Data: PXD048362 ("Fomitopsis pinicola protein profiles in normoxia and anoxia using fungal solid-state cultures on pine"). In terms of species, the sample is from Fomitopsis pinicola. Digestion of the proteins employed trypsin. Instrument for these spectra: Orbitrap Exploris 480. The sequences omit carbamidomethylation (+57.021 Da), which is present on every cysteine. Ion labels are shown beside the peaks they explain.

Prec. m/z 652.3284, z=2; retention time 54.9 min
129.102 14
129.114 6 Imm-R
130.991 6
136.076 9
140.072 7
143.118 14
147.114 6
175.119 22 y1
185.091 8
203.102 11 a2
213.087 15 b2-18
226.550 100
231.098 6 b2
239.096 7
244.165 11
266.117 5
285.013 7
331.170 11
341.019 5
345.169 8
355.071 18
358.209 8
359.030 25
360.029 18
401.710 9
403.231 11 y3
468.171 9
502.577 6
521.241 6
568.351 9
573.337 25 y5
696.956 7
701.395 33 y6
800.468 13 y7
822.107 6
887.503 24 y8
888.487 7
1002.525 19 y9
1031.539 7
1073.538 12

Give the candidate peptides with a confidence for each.
ETADSVQGLLDR
P(correct): 99%
Competing matches: none

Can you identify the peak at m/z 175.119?
m/z 175.119 represents y1, namely the last residue (R), charge 1+.

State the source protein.
Carboxymuconolactone decarboxylase-like domain-containing protein (FOMPIDRAFT_133050, S8G644, Fomitopsis schrenkii), residues 149 to 160.